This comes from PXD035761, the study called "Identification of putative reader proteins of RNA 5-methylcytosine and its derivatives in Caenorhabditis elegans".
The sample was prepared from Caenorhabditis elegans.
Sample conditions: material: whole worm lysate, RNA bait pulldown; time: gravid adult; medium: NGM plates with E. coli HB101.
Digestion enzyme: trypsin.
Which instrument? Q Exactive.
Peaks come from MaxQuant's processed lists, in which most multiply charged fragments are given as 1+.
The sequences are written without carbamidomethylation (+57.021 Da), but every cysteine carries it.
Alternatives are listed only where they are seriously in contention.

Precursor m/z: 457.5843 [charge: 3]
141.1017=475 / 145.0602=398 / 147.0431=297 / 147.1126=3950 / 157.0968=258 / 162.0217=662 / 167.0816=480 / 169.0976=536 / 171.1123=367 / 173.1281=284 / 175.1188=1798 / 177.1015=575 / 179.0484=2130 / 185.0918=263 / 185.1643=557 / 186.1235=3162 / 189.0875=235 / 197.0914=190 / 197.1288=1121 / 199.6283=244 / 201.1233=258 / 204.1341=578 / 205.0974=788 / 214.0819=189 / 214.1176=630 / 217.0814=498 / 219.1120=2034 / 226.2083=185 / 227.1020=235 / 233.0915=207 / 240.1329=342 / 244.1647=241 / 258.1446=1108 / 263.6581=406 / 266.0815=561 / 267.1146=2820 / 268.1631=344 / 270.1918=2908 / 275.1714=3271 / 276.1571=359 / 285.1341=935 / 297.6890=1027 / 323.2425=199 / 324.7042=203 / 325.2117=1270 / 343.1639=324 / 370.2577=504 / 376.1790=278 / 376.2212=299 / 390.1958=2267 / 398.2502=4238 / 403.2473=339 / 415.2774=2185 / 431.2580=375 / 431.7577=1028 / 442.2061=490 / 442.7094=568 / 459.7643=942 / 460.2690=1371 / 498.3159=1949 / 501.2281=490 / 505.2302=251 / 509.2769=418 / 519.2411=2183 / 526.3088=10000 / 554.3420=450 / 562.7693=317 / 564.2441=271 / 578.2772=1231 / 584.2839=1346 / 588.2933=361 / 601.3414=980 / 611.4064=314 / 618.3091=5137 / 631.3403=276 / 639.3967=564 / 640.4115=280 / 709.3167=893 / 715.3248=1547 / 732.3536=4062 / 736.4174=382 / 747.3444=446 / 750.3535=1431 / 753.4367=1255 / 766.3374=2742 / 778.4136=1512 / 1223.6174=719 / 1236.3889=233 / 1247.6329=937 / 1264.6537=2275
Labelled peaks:
mz,ion
147.1126,y1
275.1714,y3
390.1958,y4
519.2411,y5
618.3091,y6
732.3536,y7
270.1918,b2
398.2502,b3
199.6283,b3++
526.3088,b4
263.6581,b4++
639.3967,b5
753.4367,b6
201.1233,y2-NH3
258.1446,y3-NH3
501.2281,y5-H2O
715.3248,y7-NH3
509.2769,b4-NH3
370.2577,a3
498.3159,a4
186.1235,int NV-CO
214.1176,int NV
Call: RLQQLNVEDGAK - high, 99%
Mods: none
Chemical formula: C57H99N19O20
Mass error: -0.2 ppm
Bonds covered: 9 of 11
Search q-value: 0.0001
Protein: Argonaute protein wago-1 (wago-1, Q21770)
Location: 50-61
Species: Caenorhabditis elegans
Neutral mass: 1369.731 Da
Order not shown by the fragments: R1-L2, G10-A11